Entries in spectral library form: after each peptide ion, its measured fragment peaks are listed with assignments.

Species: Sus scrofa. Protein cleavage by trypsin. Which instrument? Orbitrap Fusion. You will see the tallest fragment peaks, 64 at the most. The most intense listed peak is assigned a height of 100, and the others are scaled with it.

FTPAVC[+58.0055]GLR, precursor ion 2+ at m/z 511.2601
101.071 2
102.055 2
110.071 3
120.081 14 F immonium
129.102 6
130.086 2
136.076 5
141.102 11 int(PA-28)
145.097 1
147.113 3
159.091 1
169.097 15 int(PA)
171.149 3
173.092 1
173.128 3
173.459 4
173.493 36
173.507 3
175.119 5 y1
176.107 20
186.091 2
187.108 2
199.144 1
199.181 1
201.123 3
203.119 1
215.139 1
221.128 31 a2
237.134 2
242.149 1
249.124 12 b2
268.166 4 int(PAV)
276.166 2
333.187 2
345.224 3 y3
387.203 100 y7^2
394.714 2
429.174 1
437.726 2 y8^2
462.231 2
467.689 2
477.711 1
502.255 4 p-18^2
506.239 16 y4
532.743 1
533.243 1
560.315 3
566.244 2
571.285 1
584.252 1
588.261 1
591.273 5
605.308 33 y5
625.295 5
676.344 28 y6
681.407 1
704.357 2
738.376 2
756.377 1 y7-17
773.396 68 y7
791.390 2
794.388 1
884.428 1
892.437 2
Est. probability: 0.99

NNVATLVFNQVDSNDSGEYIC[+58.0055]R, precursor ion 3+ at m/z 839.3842
173.459 5
173.469 20
173.506 4
175.119 9 y1
184.072 6
212.066 13 b2-17
226.082 4
229.093 42 b2
243.108 11 int(NQ)
262.119 10 int(FN)
268.166 7
311.135 6 b3-17
328.162 47 b3
336.134 26 y2
342.177 6 int(NQV)
373.152 6
385.245 6 int(VATL)
390.178 17 int(FNQ)
399.199 10 b4
449.219 18 y3
482.238 8 b5-18
483.226 6
489.247 10 int(VFNQ)
500.249 8 b5
524.265 6
524.760 5
561.267 6
578.294 12
579.286 7
595.321 21 b6-18
596.314 11
604.272 5
612.282 33 y4
613.323 10
677.364 6
678.352 7
694.390 11 b7-18
695.376 17 b7-17
703.365 4
712.399 22 b7
740.364 7
740.856 4
741.331 9
774.416 6
798.346 33 y6
841.453 4 b8-18
842.441 7 b8-17
859.467 6 b8
885.377 53 y7
949.436 11
1000.404 33 y8
1047.503 15
1048.507 16
1084.539 5 b10-17
1101.569 9 b10
1114.445 22 y9
1184.462 5 y10-17
1201.478 37 y10
1298.494 12 y11-18
1299.483 24 y11-17
1316.503 100 y11
1398.548 7 y12-17
1415.570 28 y12
1543.627 4 y13
Est. probability: 0.99